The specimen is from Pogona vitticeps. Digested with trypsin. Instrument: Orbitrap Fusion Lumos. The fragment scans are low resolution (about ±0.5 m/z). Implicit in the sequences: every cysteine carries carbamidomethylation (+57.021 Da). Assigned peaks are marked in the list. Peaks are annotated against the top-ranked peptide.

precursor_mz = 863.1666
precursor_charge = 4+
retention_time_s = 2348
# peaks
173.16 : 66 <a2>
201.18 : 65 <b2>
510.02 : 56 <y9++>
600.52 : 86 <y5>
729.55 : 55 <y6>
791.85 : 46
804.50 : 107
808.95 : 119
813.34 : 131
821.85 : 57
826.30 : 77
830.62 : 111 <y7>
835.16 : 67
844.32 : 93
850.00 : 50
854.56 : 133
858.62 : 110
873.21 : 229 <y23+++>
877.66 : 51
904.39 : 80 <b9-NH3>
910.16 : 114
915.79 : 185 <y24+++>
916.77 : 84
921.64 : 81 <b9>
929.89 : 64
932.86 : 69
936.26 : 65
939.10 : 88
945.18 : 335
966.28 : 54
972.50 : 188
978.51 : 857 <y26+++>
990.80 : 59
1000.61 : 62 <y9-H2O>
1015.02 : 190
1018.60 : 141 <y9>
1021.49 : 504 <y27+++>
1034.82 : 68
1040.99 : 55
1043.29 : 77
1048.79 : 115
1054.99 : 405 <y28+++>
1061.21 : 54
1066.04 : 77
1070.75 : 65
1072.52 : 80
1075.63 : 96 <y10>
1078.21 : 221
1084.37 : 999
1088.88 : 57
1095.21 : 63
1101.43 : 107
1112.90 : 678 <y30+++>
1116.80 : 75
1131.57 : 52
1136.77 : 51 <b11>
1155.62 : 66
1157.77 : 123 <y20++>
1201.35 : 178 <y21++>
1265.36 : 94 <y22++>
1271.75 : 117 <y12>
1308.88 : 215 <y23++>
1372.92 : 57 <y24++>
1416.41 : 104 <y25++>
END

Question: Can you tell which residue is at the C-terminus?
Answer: The residue is lysine (K).

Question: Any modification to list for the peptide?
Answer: None to report.

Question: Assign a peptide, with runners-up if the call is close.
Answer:
1) LSSTETSQSQSSHEEFRQEPVGSTTESPIRK (99%)

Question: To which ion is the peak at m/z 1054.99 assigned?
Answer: That's y28+++ at m/z 1054.99, in other words the last 28 residues (TETSQSQSSHEEFRQEPVGSTTESPIRK), charge 3+.